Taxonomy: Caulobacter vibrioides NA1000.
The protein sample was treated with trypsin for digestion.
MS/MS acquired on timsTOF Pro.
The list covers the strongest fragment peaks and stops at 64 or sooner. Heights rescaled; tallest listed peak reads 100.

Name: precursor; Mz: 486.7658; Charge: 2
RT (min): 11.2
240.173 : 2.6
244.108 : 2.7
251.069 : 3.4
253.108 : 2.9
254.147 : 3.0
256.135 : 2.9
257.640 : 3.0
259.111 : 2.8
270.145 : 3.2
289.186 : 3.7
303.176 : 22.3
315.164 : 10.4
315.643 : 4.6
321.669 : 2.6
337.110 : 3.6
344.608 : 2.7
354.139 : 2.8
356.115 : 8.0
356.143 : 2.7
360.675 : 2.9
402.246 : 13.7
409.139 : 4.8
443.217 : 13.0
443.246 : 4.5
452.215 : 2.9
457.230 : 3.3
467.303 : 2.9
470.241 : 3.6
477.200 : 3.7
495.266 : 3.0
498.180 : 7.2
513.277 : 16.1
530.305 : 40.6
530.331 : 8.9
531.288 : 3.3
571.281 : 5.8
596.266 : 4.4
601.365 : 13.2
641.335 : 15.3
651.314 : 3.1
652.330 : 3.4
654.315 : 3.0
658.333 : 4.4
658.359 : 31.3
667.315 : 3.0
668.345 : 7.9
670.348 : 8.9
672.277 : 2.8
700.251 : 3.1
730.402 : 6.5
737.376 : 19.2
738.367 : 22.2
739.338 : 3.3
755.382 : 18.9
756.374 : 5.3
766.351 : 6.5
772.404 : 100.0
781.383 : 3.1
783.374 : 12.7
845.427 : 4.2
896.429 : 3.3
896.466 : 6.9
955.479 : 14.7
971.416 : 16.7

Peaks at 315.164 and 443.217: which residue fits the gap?
The gap amounts to 128.053; the matching residue is glutamine (Q) at residue mass 128.059.

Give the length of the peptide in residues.
It contains 8 residues.

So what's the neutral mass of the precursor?
The neutral mass is 971.517 Da, from (m/z − 1.00728) × 2.

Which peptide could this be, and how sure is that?
SLNQQVQR, almost certain, 99%

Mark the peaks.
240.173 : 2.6 none
244.108 : 2.7 none
251.069 : 3.4 none
253.108 : 2.9 none
254.147 : 3.0 none
256.135 : 2.9 none
257.640 : 3.0 none
259.111 : 2.8 none
270.145 : 3.2 none
289.186 : 3.7 none
303.176 : 22.3 y2
315.164 : 10.4 b3
315.643 : 4.6 none
321.669 : 2.6 none
337.110 : 3.6 none
344.608 : 2.7 none
354.139 : 2.8 none
356.115 : 8.0 none
356.143 : 2.7 none
360.675 : 2.9 none
402.246 : 13.7 y3
409.139 : 4.8 none
443.217 : 13.0 b4
443.246 : 4.5 y7^2
452.215 : 2.9 none
457.230 : 3.3 none
467.303 : 2.9 none
470.241 : 3.6 none
477.200 : 3.7 none
495.266 : 3.0 none
498.180 : 7.2 none
513.277 : 16.1 y4-17
530.305 : 40.6 y4
530.331 : 8.9 none
531.288 : 3.3 none
571.281 : 5.8 b5
596.266 : 4.4 none
601.365 : 13.2 none
641.335 : 15.3 y5-17
651.314 : 3.1 none
652.330 : 3.4 b6-18
654.315 : 3.0 none
658.333 : 4.4 none
658.359 : 31.3 y5
667.315 : 3.0 none
668.345 : 7.9 none
670.348 : 8.9 b6
672.277 : 2.8 none
700.251 : 3.1 none
730.402 : 6.5 none
737.376 : 19.2 none
738.367 : 22.2 none
739.338 : 3.3 none
755.382 : 18.9 y6-17
756.374 : 5.3 none
766.351 : 6.5 none
772.404 : 100.0 y6
781.383 : 3.1 b7-17
783.374 : 12.7 none
845.427 : 4.2 none
896.429 : 3.3 none
896.466 : 6.9 none
955.479 : 14.7 none
971.416 : 16.7 none

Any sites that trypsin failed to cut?
Zero missed sites.

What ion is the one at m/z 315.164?
m/z 315.164, ion b3, the first 3 residues (SLN), charge 1+.

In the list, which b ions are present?
b3, b4, b5 and b6.

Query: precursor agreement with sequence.
theoretical_mz=486.7647; error=+2.3 ppm.